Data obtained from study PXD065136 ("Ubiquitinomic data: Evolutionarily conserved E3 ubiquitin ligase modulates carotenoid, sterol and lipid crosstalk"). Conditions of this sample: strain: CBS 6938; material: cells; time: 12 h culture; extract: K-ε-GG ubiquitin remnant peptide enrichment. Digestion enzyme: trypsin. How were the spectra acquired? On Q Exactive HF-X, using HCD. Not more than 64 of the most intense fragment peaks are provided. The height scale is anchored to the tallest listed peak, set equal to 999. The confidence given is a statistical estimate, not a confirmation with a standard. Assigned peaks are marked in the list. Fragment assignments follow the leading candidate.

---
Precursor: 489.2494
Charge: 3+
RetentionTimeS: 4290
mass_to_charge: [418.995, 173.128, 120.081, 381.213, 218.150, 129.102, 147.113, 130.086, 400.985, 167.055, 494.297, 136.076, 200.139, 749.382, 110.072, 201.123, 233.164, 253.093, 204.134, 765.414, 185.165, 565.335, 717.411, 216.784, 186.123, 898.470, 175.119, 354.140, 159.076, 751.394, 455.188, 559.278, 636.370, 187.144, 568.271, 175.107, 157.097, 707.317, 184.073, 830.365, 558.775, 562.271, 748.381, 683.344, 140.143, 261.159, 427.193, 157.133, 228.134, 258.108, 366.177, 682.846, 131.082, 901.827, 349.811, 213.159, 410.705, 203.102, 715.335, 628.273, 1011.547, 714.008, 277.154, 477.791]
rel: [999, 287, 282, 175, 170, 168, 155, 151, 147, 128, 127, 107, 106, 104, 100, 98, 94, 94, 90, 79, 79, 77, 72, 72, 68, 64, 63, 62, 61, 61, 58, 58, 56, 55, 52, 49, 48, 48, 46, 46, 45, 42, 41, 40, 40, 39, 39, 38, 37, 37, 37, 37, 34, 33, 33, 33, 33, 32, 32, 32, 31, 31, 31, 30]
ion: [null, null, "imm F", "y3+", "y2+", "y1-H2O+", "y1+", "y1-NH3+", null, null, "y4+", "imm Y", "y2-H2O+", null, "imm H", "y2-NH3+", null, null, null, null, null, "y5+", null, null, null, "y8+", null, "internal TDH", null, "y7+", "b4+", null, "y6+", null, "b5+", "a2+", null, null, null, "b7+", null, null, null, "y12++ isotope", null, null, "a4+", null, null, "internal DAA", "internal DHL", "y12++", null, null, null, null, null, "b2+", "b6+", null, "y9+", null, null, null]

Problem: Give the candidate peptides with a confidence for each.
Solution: TTDHLFDAALYAK
P(correct): 99%
Close rivals: -

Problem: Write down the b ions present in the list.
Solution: b2, b4, b5, b6 and b7.

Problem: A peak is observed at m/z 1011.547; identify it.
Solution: The identity of the m/z 1011.547 peak is y9+: the last 9 residues (LFDAALYAK), charge 1+.

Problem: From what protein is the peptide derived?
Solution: DNA-directed RNA polymerase subunit (A0A0F7SPB4), residues 1342 to 1354.